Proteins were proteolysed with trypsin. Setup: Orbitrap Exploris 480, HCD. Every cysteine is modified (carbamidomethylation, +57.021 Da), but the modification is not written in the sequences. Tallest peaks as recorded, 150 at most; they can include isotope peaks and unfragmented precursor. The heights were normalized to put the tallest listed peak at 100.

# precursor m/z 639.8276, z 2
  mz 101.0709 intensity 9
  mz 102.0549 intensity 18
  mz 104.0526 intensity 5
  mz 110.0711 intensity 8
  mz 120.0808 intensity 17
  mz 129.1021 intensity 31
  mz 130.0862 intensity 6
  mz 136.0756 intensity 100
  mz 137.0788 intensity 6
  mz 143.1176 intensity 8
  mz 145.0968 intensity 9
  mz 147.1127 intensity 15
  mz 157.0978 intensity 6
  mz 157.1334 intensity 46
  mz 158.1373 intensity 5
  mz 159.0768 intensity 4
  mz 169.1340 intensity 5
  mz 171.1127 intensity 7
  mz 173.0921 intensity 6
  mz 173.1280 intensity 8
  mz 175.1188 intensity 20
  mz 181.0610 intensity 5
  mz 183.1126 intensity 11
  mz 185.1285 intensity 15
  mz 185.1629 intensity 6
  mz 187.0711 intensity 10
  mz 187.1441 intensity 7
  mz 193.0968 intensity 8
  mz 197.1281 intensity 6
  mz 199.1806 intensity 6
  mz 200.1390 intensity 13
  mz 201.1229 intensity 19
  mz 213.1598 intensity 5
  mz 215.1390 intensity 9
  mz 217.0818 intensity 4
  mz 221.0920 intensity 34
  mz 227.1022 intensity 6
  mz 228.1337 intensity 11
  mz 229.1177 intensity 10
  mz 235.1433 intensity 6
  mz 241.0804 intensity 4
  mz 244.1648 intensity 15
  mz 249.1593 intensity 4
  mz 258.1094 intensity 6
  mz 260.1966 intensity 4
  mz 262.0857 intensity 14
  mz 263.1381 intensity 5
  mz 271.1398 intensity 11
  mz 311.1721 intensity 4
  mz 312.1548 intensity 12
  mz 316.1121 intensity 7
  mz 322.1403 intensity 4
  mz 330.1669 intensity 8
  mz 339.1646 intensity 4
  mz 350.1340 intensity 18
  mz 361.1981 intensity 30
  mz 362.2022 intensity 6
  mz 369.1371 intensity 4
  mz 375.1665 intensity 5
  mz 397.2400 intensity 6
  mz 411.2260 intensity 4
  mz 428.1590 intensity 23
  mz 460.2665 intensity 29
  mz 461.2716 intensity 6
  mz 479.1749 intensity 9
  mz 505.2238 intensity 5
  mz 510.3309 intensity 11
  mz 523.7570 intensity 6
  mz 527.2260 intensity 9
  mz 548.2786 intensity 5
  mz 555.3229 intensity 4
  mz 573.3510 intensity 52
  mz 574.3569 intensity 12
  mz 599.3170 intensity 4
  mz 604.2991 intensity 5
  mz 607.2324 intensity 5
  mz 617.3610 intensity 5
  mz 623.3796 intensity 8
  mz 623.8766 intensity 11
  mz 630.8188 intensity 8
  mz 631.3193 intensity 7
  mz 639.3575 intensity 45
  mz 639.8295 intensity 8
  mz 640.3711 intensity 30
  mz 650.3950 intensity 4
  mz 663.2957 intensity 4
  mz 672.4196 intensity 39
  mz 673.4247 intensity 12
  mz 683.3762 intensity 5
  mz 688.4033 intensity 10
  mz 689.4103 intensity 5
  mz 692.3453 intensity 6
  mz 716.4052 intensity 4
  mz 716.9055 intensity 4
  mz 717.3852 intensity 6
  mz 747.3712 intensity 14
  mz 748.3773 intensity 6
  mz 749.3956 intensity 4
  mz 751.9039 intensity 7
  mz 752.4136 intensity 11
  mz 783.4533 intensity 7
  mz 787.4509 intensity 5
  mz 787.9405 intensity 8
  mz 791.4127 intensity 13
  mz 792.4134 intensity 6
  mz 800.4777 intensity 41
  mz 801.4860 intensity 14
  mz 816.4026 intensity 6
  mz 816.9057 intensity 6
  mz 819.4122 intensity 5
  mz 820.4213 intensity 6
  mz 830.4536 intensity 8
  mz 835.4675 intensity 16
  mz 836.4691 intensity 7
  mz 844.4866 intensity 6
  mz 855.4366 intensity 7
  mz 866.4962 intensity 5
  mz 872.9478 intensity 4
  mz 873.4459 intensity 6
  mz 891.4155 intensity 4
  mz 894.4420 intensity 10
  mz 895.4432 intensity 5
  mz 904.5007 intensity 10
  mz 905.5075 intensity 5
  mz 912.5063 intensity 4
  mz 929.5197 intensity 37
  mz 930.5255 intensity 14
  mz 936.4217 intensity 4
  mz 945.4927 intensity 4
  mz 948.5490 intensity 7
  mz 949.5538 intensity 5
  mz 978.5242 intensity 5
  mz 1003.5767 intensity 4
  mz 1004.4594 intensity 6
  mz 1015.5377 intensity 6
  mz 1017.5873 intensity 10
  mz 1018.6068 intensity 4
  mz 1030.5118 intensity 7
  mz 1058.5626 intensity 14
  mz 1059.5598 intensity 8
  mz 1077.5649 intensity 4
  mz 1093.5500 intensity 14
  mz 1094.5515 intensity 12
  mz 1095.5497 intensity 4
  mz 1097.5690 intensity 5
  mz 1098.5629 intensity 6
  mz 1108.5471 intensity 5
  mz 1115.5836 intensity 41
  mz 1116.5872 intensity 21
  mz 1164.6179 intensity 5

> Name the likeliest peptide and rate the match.
YGEEQVLVWR
Chance of being right: 0.99

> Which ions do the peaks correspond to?
101.0709 → immonium Q
102.0549 → immonium E
136.0756 → immonium Y
137.0788 → immonium Y 13C
159.0768 → int(GE-CO)
175.1188 → y1
185.1629 → int(VL-CO)
187.0711 → int(GE)
193.0968 → a2
200.1390 → int(QV-CO)
213.1598 → int(VL)
221.0920 → b2
228.1337 → int(QV)
258.1094 → int(EQ)
316.1121 → int(GEE)
322.1403 → a3
350.1340 → b3
361.1981 → y2
362.2022 → y2 13C
460.2665 → y3
461.2716 → y3 13C
479.1749 → b4
573.3510 → y4
574.3569 → y4 13C
607.2324 → b5
630.8188 → prec-H2O++
631.3193 → prec-H2O++ 13C
639.8295 → prec++
672.4196 → y5
673.4247 → y5 13C
783.4533 → y6-NH3
800.4777 → y6
801.4860 → y6 13C
929.5197 → y7
930.5255 → y7 13C
1058.5626 → y8
1059.5598 → y8 13C
1097.5690 → y9-H2O
1098.5629 → y9-NH3
1115.5836 → y9
1116.5872 → y9 13C

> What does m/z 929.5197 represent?
Ion y7 is the peak at m/z 929.5197: the last 7 residues (EQVLVWR), charge 1+.

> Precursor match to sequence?
Expected m/z 639.8275; deviation +0.2 ppm.